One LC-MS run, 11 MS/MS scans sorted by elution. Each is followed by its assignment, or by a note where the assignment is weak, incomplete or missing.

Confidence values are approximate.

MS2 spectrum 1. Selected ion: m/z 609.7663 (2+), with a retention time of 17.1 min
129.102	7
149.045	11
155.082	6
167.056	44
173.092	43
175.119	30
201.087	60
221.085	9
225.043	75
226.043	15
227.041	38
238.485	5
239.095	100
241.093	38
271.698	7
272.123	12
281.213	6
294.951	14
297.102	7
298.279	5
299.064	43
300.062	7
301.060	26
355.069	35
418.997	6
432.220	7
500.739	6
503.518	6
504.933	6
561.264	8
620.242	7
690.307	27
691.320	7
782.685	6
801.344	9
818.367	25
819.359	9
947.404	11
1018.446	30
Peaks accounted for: a(2) at 173.092, y(1) at 175.119, b(2) at 201.087, b(3) at 272.123, y(3) at 432.220, y(4) at 561.264, y(5) at 690.307, y(6)-NH3 at 801.344, y(6) at 818.367, y(7) at 947.404, y(8) at 1018.446
First choice: AEAEQQ(deam)Q(deam)QER 0.90; AEAEQQ(deam)QQ(deam)ER 0.10
Too few site-determining ions to place the modification firmly.
Calculated monoisotopic mass: 1217.5160 Da
Precursor mass error: +1.7 ppm

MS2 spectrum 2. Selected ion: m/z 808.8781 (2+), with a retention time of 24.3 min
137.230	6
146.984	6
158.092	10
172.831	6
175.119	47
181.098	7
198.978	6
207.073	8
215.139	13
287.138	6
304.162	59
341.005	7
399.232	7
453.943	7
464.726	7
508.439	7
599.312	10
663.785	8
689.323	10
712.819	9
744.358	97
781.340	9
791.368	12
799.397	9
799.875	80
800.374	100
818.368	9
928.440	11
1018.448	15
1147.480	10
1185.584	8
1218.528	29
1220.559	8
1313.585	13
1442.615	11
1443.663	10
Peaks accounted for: y(1)-NH3 at 158.092, y(1) at 175.119, a(2) at 215.139, y(2)-NH3 at 287.138, y(2) at 304.162, b(3) at 399.232, b(8)^2+ at 464.726, b(5) at 599.312, y(5) at 689.323, b(12)-H2O^2+ at 712.819, y(12)^2+ at 744.358, b(7) at 799.397, p-H2O^2+ at 799.875, p-NH3^2+ at 800.374, y(6) at 818.368, b(8) at 928.440, y(8) at 1018.448, y(9) at 1147.480, y(10) at 1218.528, b(11) at 1313.585, b(12) at 1442.615
First choice: EIRAEAEQ(deam)QQQ(deam)ER 0.80; EIRAEAEQ(deam)QQ(deam)QER 0.10; EIRAEAEQ(deam)Q(deam)QQER 0.05
Too few site-determining ions to place the modification firmly.

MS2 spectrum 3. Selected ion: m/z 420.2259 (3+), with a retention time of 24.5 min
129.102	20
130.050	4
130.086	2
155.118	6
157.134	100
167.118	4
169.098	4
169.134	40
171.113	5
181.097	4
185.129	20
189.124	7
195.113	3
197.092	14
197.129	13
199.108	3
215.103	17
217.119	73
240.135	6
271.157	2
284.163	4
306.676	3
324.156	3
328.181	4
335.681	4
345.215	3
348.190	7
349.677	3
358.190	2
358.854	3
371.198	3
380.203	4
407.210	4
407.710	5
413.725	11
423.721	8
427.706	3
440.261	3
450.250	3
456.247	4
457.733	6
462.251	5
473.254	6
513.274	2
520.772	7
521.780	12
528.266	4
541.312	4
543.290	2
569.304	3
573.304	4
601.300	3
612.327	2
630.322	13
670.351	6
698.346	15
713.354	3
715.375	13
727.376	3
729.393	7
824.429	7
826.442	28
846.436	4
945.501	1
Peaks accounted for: no ion series assigned
First choice: unknown

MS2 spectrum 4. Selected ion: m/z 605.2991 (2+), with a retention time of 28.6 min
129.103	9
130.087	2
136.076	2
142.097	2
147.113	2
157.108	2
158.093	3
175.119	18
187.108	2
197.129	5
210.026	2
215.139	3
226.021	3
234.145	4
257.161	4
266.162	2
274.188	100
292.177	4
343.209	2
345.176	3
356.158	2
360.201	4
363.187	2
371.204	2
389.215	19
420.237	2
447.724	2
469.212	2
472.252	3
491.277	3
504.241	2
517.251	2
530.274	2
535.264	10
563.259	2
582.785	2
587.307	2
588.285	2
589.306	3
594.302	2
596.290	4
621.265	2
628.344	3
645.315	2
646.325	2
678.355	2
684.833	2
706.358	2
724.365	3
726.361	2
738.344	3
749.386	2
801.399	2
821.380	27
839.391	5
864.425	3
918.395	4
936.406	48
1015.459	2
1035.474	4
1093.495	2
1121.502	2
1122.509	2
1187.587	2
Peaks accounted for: no ion series assigned
First choice: not identified

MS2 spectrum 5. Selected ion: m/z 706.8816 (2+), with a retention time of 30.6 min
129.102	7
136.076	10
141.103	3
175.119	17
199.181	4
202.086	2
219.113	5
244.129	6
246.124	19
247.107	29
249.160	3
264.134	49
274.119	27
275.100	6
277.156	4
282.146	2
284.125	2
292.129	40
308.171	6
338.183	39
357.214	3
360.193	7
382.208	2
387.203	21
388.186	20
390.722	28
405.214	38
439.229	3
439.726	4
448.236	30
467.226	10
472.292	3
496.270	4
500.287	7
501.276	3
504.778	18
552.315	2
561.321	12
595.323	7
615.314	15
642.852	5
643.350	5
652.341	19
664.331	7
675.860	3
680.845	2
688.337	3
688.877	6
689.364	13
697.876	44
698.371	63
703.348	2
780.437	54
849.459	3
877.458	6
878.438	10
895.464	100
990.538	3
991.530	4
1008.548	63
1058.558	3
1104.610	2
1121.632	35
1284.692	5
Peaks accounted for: imm. Y at 136.076, y(1) at 175.119, int DK at 244.129, int YL-CO at 249.160, a(2) at 264.134, b(2)-H2O at 274.119, b(2)-NH3 at 275.100, int YL at 277.156, b(2) at 292.129, y(2) at 338.183, int LDK at 357.214, y(5)-NH3^2+ at 382.208, b(3)-H2O at 387.203, b(3)-NH3 at 388.186, y(5)^2+ at 390.722, b(3) at 405.214, y(6)-H2O^2+ at 439.229, y(6)-NH3^2+ at 439.726, y(6)^2+ at 448.236, y(3) at 467.226, b(4)-H2O at 500.287, b(4)-NH3 at 501.276, y(7)^2+ at 504.778, y(8)-H2O^2+ at 552.315, y(8)^2+ at 561.321, b(5)-H2O at 615.314, y(9)^2+ at 642.852, y(9)^2+ M+1 at 643.350, y(4) at 652.341, p-H2O^2+ at 697.876, p-NH3^2+ at 698.371, y(5) at 780.437, y(6)-H2O at 877.458, y(6)-NH3 at 878.438, y(6) at 895.464, y(7)-H2O at 990.538, y(7)-NH3 at 991.530, y(7) at 1008.548, b(8)-NH3 at 1058.558, y(8)-NH3 at 1104.610, y(8) at 1121.632, y(9) at 1284.692
First choice: QYLLDKK(cam)EYR 0.50; QYLLDK(cam)KEYR 0.20
Too few site-determining ions to place the modification firmly.

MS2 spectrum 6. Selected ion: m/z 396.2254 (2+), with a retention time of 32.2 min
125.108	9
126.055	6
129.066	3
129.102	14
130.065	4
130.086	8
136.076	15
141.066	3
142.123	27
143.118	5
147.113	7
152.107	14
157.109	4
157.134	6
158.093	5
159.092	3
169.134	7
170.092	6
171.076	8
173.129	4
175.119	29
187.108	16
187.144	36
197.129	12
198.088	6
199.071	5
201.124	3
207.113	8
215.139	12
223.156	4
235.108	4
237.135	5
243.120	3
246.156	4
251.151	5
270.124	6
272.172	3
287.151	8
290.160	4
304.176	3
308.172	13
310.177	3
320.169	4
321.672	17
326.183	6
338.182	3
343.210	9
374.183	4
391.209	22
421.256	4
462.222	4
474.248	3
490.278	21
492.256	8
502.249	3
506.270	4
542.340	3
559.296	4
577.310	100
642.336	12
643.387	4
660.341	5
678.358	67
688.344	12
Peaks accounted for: y(2) at 187.108, a(2) at 187.144, b(2)-H2O at 197.129, int SF-CO at 207.113, b(2) at 215.139, int SF at 235.108, int FR at 304.176, y(3)-NH3 at 326.183, y(3) at 343.210, int SFR at 391.209, y(4) at 490.278, int TSFR at 492.256, y(5)-H2O at 559.296, y(5) at 577.310, y(6)-H2O at 660.341, y(6) at 678.358
First choice: LTSFRPA 0.99
Calculated monoisotopic mass: 790.4337 Da
Precursor mass error: +3.2 ppm
Termini: one end was not made by the enzyme

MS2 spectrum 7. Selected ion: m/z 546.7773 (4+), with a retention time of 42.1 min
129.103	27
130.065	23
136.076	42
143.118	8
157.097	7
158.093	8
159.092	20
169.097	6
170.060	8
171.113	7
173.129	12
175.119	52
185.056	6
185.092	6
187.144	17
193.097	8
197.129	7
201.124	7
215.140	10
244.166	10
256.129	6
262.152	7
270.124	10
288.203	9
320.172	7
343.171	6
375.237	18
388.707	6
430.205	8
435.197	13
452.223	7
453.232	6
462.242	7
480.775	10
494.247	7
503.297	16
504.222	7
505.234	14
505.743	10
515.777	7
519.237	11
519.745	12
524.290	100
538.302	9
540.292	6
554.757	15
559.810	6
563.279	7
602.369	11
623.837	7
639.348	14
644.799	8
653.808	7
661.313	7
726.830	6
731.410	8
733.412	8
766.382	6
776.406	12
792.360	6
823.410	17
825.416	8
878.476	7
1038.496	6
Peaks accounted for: y(1)-NH3 at 158.093, imm. W at 159.092, y(1) at 175.119, y(2) at 288.203, y(3) at 375.237, y(4) at 503.297, b(8)^2+ at 519.237, b(9)^2+ at 554.757, y(5) at 602.369, b(11)-H2O^2+ at 644.799, b(11)^2+ at 653.808, y(6) at 731.410, y(7) at 878.476
First choice: HFREWGSHAPTFQ(deam)VQSIR 0.90; HFREWGSHAPTFQVQSIR via the M+1 peak 0.05
The 1 Da shift has two readings: isotope or deamidation.
Calculated monoisotopic mass: 2183.0661 Da
Precursor mass error: +6.4 ppm

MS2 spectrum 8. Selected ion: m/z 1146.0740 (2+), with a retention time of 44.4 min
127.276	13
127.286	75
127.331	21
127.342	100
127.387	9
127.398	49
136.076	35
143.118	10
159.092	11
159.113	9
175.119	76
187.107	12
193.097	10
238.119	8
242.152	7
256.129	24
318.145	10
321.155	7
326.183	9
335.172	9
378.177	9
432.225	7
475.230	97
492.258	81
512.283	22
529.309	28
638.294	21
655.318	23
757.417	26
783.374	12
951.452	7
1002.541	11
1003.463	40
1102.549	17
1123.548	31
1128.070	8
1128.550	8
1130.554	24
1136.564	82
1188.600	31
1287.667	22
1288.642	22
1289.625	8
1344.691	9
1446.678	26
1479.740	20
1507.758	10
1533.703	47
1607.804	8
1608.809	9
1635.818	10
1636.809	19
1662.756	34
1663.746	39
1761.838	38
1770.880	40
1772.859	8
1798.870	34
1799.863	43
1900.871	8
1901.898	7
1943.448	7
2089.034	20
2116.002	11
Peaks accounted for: imm. Y at 136.076, imm. W at 159.092, a(2) at 159.113, y(1) at 175.119, b(2) at 187.107, b(3)-H2O at 256.129, int YPG at 318.145, y(2)-NH3 at 321.155, y(3)-NH3 at 378.177, y(4)-NH3 at 475.230, y(4) at 492.258, b(5)-NH3 at 512.283, b(5) at 529.309, y(5)-NH3 at 638.294, y(5) at 655.318, b(7) at 757.417, y(6) at 783.374, y(8) at 1003.463, y(9) at 1102.549, p-H2O^2+ at 1136.564, b(11) at 1188.600, b(12) at 1287.667, b(13) at 1344.691, y(12) at 1446.678, b(14) at 1507.758, y(13) at 1533.703, b(15) at 1635.818, b(15) M+1 at 1636.809, y(14) at 1662.756, y(14) M+1 at 1663.746, y(15) at 1761.838, a(16) at 1770.880, b(16) at 1798.870, b(16) M+1 at 1799.863, y(16)-NH3 at 1900.871, b(19) at 2116.002
First choice: VSSVRVQ(deam)SGTWVGYQYPGYR via the M+1 peak 0.90
Calculated monoisotopic mass: 2289.1178 Da

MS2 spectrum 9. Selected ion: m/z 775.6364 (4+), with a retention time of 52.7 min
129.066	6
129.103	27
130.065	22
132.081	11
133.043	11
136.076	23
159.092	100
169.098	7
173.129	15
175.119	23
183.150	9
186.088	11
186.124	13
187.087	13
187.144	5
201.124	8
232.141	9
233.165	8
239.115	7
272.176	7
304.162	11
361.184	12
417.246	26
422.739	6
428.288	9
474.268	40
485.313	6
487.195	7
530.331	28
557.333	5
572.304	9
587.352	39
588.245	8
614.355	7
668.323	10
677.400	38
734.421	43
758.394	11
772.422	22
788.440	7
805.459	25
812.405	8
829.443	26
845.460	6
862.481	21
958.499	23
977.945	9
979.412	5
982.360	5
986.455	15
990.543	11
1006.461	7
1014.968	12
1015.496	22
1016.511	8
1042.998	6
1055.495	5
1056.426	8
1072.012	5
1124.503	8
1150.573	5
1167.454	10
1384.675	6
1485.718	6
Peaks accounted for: int GA at 129.066, imm. C(cam) at 133.043, imm. Y at 136.076, imm. W at 159.092, a(2) at 173.129, y(1) at 175.119, int GQ at 186.088, b(2) at 201.124, y(2) at 304.162, y(3) at 417.246, b(4) at 428.288, int YEH(cam) at 487.195, y(4) at 530.331, b(5) at 557.333, int YEH(cam)T at 588.245, y(5) at 677.400, b(8) at 772.422, y(6) at 805.459, b(9) at 958.499, y(15)-NH3^2+ at 977.945, y(15)^2+ at 986.455, y(8) at 990.543, y(16)-NH3^2+ at 1006.461, y(16)^2+ at 1014.968, b(18)^2+ at 1055.495, y(9) at 1150.573, y(11) at 1384.675, y(12) at 1485.718
First choice: SLKVESGAWIGYEH(cam)TSFC(cam)GQQFILER 0.45; SLKVESGAWIGYE(cam)HTSFC(cam)GQQFILER 0.20; SLK(cam)VESGAWIGYEHTSFC(cam)GQQFILER 0.05
Too few site-determining ions to place the modification firmly.

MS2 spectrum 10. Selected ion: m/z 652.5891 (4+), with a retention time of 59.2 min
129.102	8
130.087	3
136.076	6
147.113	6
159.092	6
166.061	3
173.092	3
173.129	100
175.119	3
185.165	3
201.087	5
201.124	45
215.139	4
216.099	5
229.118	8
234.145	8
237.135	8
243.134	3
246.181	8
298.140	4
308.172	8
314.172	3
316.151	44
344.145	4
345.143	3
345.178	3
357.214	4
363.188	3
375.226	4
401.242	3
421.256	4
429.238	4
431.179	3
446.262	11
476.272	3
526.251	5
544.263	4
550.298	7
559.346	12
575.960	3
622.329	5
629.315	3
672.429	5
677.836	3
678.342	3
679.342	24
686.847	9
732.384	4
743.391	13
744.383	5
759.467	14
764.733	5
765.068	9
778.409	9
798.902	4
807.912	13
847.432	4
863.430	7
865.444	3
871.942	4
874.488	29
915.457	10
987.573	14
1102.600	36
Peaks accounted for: y(1)-H2O at 129.102, y(1)-NH3 at 130.087, y(1) at 147.113, y(3)-H2O^2+ at 173.092, y(2) at 234.145, b(2) at 237.135, int Q(deam)VS-H2O at 298.140, b(3) at 308.172, int ALE at 314.172, int Q(deam)VS at 316.151, int SQE at 345.143, y(3)-H2O at 345.178, y(3) at 363.188, b(4) at 421.256, y(4) at 476.272, b(5) at 550.298, y(10)^2+ at 622.329, y(11)-NH3^2+ at 678.342, b(6) at 679.342, y(11)^2+ at 686.847, y(12)^2+ at 743.391, b(7) at 778.409, y(13)-H2O^2+ at 798.902, y(13)^2+ at 807.912, b(8)-H2O at 847.432, y(14)-NH3^2+ at 863.430, b(8) at 865.444, y(14)^2+ at 871.942, y(15)^2+ at 915.457
First choice: VHALEQ(deam)VSQELETQ(deam)LRMHLESK 0.98
Calculated monoisotopic mass: 2606.3010 Da
Precursor mass error: +10.1 ppm

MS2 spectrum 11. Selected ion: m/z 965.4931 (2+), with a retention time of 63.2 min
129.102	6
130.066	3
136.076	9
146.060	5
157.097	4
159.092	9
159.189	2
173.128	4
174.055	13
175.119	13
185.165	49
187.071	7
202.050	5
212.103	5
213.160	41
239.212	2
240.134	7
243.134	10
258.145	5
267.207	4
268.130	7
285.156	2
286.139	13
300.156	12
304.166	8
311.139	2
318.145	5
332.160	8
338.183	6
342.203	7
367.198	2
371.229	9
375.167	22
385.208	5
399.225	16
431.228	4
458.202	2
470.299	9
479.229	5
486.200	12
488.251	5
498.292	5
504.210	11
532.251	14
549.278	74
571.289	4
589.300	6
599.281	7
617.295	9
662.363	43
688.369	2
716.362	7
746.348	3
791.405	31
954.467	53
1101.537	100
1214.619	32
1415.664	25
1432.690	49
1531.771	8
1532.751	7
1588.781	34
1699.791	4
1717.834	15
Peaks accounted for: int GV-CO at 129.102, imm. Y at 136.076, int GV at 157.097, imm. W at 159.092, y(1) at 175.119, a(2) at 185.165, int EG at 187.071, int PN at 212.103, b(2) at 213.160, int LE at 243.134, int EGV-H2O at 268.130, int EGV at 286.139, int LEG at 300.156, int W(diox)I-CO at 304.166, int FY at 311.139, int VW(diox) at 318.145, int W(diox)I at 332.160, y(2) at 338.183, b(3) at 342.203, a(4) at 371.229, int GVW(diox) at 375.167, b(4) at 399.225, int VW(diox)I at 431.228, a(5) at 470.299, int W(diox)IF at 479.229, int GVW(diox)I at 488.251, b(5) at 498.292, int EGVW(diox) at 504.210, y(4)-NH3 at 532.251, y(4) at 549.278, y(5) at 662.363, a(6) at 688.369, b(6) at 716.362, y(6) at 791.405, y(7) at 954.467, y(8) at 1101.537, y(9) at 1214.619, y(10)-NH3 at 1415.664, y(10) at 1432.690, y(11) at 1531.771, y(12) at 1588.781, y(13) at 1717.834
First choice: VLEGVW(diox)IFYELPNYR 0.90
Calculated monoisotopic mass: 1928.9672 Da
Precursor mass error: +2.3 ppm

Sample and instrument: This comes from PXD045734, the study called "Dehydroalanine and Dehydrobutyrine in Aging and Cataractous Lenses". The sample is from Homo sapiens. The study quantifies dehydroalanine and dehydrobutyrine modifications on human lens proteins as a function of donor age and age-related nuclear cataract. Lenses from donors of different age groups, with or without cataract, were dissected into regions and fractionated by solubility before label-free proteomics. Sample details: material: lens fiber cells; extract: urea-insoluble fraction; lens region: outer nucleus. The enzyme used for digestion was trypsin. Spectra were acquired by HCD fragmentation; the instrument was Q Exactive.